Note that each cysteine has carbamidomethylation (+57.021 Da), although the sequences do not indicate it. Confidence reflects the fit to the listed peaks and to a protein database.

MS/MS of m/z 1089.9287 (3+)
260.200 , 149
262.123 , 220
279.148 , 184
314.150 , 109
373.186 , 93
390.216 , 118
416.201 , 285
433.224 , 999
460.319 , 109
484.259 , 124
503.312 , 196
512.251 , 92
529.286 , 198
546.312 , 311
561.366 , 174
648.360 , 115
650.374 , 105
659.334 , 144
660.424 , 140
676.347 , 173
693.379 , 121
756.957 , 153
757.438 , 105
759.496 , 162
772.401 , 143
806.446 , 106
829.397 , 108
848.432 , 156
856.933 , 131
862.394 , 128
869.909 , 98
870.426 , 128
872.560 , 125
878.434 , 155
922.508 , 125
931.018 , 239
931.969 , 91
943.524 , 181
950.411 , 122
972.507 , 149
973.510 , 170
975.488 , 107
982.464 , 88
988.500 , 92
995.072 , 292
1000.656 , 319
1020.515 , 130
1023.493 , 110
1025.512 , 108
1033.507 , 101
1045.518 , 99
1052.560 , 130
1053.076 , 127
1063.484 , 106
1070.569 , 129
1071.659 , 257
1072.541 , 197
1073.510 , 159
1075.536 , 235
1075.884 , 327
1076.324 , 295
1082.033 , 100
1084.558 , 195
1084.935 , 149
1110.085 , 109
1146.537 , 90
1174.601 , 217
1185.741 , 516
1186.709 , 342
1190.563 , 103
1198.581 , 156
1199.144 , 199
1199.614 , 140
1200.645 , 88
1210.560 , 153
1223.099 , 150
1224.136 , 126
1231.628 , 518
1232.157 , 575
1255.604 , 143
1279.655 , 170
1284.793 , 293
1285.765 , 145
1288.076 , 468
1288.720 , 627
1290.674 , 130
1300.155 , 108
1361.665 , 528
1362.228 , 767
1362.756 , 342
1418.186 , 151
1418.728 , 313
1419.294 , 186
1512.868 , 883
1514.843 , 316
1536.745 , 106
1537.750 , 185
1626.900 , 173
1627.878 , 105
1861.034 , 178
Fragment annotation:
260.200	y2
262.123	b2
416.201	b3-NH3
433.224	b3
460.319	y4
529.286	b4-NH3
546.312	b4
561.366	y5
660.424	y6
676.347	b5-NH3
693.379	b5
756.957	y15^2
759.496	y7
806.446	b6
869.909	b14-NH3^2
878.434	b14^2
922.508	y18-NH3^2
931.018	y18^2
995.072	y19^2
1000.656	y10
1033.507	b17-NH3^2
1071.659	y11
1110.085	y21^2
1146.537	b9-H2O
1174.601	y22^2
1185.741	y12
1198.581	b21^2
1231.628	y23^2
1279.655	y24-NH3^2
1284.793	y13
1512.868	y15
1626.900	y16
1861.034	y18
ID: FNK[+43.0058]LFLNEDDKPHNPMVNAGAIVVTSLIK
Probability: 85%
Could also be: nothing close
Chemical formula: C147H235N39O43S | Explained intensity: 40% | From protein: Glutaminase kidney isoform, mitochondrial (GLS, O94925) | Protein's organism: Homo sapiens | Neutral mass: 3266.764 Da | Order taken from the database: F1-N2, P12-H13, P15-M16, G20-A21, S26-L27, I28-K29

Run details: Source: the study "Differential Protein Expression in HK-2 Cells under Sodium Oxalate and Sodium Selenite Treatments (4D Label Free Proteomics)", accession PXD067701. The sample was taken from Homo sapiens. Experimental condition: strain: HK-2; material: cells; treatment: sodium oxalate. Protein cleavage by trypsin. Instrument: Q Exactive, HCD.